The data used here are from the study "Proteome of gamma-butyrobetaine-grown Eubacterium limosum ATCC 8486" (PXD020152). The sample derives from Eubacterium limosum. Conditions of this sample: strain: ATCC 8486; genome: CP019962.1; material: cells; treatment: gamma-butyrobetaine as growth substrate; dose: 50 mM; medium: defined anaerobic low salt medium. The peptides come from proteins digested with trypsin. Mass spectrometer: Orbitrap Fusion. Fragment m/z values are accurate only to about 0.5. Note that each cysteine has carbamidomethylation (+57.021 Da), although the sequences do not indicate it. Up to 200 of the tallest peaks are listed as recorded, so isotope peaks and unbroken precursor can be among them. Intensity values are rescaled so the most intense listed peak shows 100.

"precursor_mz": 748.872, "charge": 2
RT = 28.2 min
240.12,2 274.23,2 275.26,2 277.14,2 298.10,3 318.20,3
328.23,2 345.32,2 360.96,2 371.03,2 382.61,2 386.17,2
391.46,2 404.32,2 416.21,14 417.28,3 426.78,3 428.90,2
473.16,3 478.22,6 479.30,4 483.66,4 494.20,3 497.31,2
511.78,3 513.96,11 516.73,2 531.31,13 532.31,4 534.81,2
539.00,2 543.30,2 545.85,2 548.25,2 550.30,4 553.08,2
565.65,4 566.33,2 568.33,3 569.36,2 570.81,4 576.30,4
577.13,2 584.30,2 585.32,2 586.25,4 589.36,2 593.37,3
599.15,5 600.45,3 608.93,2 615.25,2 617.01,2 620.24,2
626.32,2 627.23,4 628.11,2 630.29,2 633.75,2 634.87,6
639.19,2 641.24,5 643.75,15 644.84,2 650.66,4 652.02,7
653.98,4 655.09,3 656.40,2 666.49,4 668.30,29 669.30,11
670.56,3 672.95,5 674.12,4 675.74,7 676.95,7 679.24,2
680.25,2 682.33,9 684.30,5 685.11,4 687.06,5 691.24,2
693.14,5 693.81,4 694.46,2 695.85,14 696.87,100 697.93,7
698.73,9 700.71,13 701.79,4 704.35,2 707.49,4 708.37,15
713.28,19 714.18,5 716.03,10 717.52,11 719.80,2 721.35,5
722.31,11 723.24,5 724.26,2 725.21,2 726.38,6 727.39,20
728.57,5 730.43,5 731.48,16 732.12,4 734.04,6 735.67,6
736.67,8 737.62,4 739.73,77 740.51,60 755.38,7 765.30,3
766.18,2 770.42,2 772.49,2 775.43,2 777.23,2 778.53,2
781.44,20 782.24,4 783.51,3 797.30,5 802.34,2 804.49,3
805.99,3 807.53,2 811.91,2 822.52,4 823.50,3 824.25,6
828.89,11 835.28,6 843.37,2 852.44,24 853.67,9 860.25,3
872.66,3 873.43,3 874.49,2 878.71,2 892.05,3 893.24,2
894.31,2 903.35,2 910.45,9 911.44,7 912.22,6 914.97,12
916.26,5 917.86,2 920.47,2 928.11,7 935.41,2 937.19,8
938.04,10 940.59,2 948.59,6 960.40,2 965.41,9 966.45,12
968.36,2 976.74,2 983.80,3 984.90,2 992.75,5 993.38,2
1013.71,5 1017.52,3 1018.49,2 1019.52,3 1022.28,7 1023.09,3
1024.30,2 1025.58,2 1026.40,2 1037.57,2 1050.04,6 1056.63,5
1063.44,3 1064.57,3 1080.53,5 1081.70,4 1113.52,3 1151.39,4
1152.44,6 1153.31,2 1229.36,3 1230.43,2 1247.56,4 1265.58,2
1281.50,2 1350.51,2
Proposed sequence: ESEADLAIHDAIGR (confident, 99%)
Calculated monoisotopic mass: 1495.7267 Da
Intensity explained: 21%
Backbone bonds with an ion: 9 of 13
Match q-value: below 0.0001
Observed mass: 1495.729 Da
Order not fixed by the main ion series: E1-A4, G13-R14
Peak identities: 416.21 is y4; 531.31 is y5; 668.30 is y6; 781.44 is y7; 852.44 is y8; 965.41 is y9; 1080.53 is y10; 966.45 is b9; 1152.44 is b11; 1265.58 is b12; 627.23 is b6-H2O; 1247.56 is b12-H2O; 318.20 is a3; 739.73 is prec-H2O²⁺; 669.30 is y6 isotope; 782.24 is y7 isotope; 1081.70 is y10 isotope; 1153.31 is b11 isotope